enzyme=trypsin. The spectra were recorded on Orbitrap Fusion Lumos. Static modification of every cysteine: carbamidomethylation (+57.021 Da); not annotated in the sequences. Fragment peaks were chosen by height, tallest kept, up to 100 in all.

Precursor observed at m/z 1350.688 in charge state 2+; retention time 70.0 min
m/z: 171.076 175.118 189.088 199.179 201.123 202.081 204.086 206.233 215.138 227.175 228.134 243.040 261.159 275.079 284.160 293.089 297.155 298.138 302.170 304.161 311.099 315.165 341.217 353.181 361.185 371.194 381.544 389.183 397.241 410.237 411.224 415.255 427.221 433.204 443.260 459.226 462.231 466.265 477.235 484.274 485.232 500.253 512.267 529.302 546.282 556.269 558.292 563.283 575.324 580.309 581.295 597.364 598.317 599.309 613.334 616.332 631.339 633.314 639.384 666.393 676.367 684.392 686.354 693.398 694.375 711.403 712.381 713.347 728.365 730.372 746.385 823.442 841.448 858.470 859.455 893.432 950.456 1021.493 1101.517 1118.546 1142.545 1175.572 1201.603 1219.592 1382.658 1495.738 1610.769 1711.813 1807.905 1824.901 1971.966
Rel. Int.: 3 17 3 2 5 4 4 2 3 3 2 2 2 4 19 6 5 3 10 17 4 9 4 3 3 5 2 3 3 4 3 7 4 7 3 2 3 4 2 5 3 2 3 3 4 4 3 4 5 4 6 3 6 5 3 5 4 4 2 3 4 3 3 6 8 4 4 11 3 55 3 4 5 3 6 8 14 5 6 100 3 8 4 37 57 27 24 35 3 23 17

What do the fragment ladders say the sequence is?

Taking the precursor at m/z 1350.688 with its charge of 2+, we get a neutral mass of 2699.361 Da.

y ions: C-terminus first, starting mass water plus a proton (19.018):
y1 175.118: +156.100 = R
y2 304.161: +129.043 = E
y3 433.204: +129.043 = E
y? 950.456: +517.252 = an open gap
y? 1021.493: +71.037 = A
y? 1118.546: +97.053 = P
y? 1219.592: +101.046 = T
y? 1382.658: +163.066 = Y
y? 1495.738: +113.080 = L/I
y? 1610.769: +115.031 = D
y? 1711.813: +101.044 = T
y? 1824.901: +113.088 = L/I
y? 1971.966: +147.065 = F
Step from the last y ion to MH+: 728.40 = an open gap

Reading from the N-terminal end, the b series starts at a proton (1.007):
b2 189.088: +188.081 = a gap that fits G + M, or S + T (order open)
b3 302.170: +113.082 = L/I
b4 415.255: +113.085 = L/I
b5 529.302: +114.047 = N
b6 616.332: +87.030 = S

Between the cleavages of b 616.332 and y 1971.966, by the precursor mass: 113.08 = L/I

These singly charged ions give only part of the sequence: [gap 188.081]LLNSLFLTDLYTPA[gap 517.252]EER. L = Leu or Ile.

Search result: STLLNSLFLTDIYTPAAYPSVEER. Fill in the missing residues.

188.081: ST, 188.080 by calculation
517.252: AYPSV, 517.254 by calculation
Whole peptide: calculated 2699.369 Da, measured 2699.361.

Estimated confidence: secure, 99%
Fragment matches: b(2)-H2O at 171.076 | y(1) at 175.118 | b(2) at 189.088 | int. LL-CO at 199.179 | int. SL at 201.123 | int. NS at 202.081 | int. TL at 215.138 | int. LL at 227.175 | int. LN at 228.134 | int. LF at 261.159 | b(3)-H2O at 284.160 | int. LNS-H2O at 297.155 | b(3) at 302.170 | y(2) at 304.161 | int. LNS at 315.165 | int. LLN at 341.217 | b(4)-H2O at 397.241 | b(4) at 415.255 | y(3) at 433.204 | int. NSLF at 462.231 | int. FLTD at 477.235 | int. PAAYP at 500.253 | b(5)-NH3 at 512.267 | b(5) at 529.302 | b(6)-H2O at 598.317 | b(6)-NH3 at 599.309 | b(6) at 616.332 | b(7)-H2O at 711.403 | b(7)-NH3 at 712.381 | b(8)-H2O at 858.470 | b(8)-NH3 at 859.455 | y(8) at 950.456 | y(9) at 1021.493 | y(10)-NH3 at 1101.517 | y(10) at 1118.546 | y(11) at 1219.592 | y(12) at 1382.658 | y(13) at 1495.738 | y(14) at 1610.769 | y(15) at 1711.813 | y(16) at 1824.901 | y(17) at 1971.966